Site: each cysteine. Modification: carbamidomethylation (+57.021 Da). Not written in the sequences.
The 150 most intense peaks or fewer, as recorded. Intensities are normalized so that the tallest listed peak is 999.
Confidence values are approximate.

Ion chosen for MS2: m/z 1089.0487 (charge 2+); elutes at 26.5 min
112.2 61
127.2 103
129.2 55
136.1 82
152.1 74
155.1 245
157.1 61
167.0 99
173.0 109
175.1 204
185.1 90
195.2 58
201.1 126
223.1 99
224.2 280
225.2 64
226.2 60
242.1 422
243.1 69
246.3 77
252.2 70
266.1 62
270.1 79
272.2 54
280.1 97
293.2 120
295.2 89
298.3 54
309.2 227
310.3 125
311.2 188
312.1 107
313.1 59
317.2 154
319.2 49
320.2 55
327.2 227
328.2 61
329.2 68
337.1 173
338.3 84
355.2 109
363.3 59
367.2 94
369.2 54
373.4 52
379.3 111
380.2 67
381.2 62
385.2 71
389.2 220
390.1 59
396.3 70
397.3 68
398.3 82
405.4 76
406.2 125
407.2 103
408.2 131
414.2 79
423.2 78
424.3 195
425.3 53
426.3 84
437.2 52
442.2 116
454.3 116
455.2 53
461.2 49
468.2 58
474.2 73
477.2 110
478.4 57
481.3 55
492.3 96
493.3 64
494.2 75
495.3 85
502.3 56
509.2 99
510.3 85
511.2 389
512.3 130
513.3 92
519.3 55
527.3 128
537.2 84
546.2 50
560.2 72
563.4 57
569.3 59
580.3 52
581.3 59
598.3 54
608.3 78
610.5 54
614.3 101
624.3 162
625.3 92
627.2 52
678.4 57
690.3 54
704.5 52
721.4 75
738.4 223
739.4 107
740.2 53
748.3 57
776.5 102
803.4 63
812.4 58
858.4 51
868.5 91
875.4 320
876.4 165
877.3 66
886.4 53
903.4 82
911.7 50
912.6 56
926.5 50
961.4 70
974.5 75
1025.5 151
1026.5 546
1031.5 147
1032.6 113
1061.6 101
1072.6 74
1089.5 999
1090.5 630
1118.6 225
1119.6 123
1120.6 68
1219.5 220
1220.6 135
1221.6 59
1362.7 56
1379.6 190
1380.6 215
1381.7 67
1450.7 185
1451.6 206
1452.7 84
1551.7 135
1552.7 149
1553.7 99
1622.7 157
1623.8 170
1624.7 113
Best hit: GPSISIATACTSGVHNIGHAAR, 99%
Calculated mass: 2176.0807 Da
Mass error: +1.0 ppm
Explained intensity: 38%
Cleavages seen: 19 of 21
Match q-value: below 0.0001
Precursor neutral mass: 2176.083 Da
Stretches of unproven order: G1-P2
Fragment annotation: 175.1 [y1 +R], 317.2 [y3 +AA], 454.3 [y4 +H], 511.2 [y5 +G], 624.3 [y6 +I], 738.4 [y7 +N], 875.4 [y8 +H], 974.5 [y9 +V], 1031.5 [y10 +G], 1118.6 [y11 +S], 1219.5 [y12 +T], 610.5 [y12++], 1379.6 [y13 +C], 690.3 [y13++], 1450.7 [y14 +A], 1551.7 [y15 +T], 776.5 [y15++], 1622.7 [y16 +A], 868.5 [y17++ +I], 155.1 [b2 +GP], 242.1 [b3 +S], 355.2 [b4 +I], 442.2 [b5 +S], 157.1 [y1-H2O], 437.2 [y4-NH3], 494.2 [y5-NH3], 721.4 [y7-NH3], 858.4 [y8-NH3], 224.2 [b3-H2O], 337.1 [b4-H2O], 537.2 [b6-H2O], 608.3 [b7-H2O], 414.2 [a5], 527.3 [a6], 598.3 [a7], 512.3 [y5 M+1], 739.4 [y7 M+1], 876.4 [y8 M+1], 1032.6 [y10 M+1], 1119.6 [y11 M+1], 1220.6 [y12 M+1], 1451.6 [y14 M+1], 1552.7 [y15 M+1], 1623.8 [y16 M+1]

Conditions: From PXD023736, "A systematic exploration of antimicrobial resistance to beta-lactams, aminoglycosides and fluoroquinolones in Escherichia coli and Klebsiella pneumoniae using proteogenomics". The specimen is from Escherichia coli. Experimental condition: material: cell pellet; medium: Mueller-Hinton II broth; time: overnight culture. Protease: trypsin. MS2 spectra: HCD, acquired on Orbitrap Fusion Lumos. The fragment scans are low resolution (about ±0.5 m/z).